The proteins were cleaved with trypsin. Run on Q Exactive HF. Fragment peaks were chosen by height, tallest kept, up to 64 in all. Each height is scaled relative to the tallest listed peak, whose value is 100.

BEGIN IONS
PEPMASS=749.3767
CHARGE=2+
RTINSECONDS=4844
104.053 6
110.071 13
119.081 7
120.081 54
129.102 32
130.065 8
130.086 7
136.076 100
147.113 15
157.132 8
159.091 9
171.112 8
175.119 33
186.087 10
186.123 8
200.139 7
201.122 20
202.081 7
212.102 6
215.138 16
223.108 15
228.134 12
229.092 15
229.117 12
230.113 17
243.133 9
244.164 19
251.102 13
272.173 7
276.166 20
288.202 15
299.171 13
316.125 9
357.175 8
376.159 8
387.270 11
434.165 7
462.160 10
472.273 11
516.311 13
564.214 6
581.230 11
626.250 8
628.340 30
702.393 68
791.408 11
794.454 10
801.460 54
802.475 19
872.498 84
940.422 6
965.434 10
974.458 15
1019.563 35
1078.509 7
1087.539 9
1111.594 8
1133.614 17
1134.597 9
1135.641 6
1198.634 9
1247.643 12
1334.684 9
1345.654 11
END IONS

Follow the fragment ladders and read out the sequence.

Precursor (2+) at m/z 749.3767: neutral mass 1496.739 Da.

The y ions, taken from the C-terminus, build up from water plus a proton (19.018):
y1 175.119: +156.101 = R
y2 288.202: +113.083 = L/I
y3 387.270: +99.068 = V
y4 516.311: +129.041 = E
y5 702.393: +186.082 = W
y6 801.460: +99.067 = V
y7 872.498: +71.038 = A
y8 1019.563: +147.065 = F
y9 1133.614: +114.051 = N
y10 1247.643: +114.029 = N
y11 1334.684: +87.041 = S
How far from the last y ion to MH+? 163.06 = Y

b ladder as read from the N-terminus, with a proton (1.007) as the base:
b2 251.102: +250.095 = tentatively S + Y, order unknown
b ion 626.250: +375.148 = a gap of unknown composition

The assignment is YSNNFAVWEVIR, and calculation gives its mass as 1496.741 Da. Caveat: nothing in these steps tells L from I.

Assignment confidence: high, 99%
Annotation:
120.08 F immonium
136.08 Y immonium
159.09 W immonium
171.11 internal AV
175.12 y1
201.12 internal EV-CO
202.08 internal SN
223.11 a2
229.09 internal NN
229.12 internal EV
251.10 b2
288.20 y2
316.13 internal SNN
376.16 internal NNF
387.27 y3
462.16 b4-NH3
516.31 y4
626.25 b5
702.39 y5
801.46 y6
872.50 y7
1019.56 y8
1133.61 y9
1247.64 y10
1334.68 y11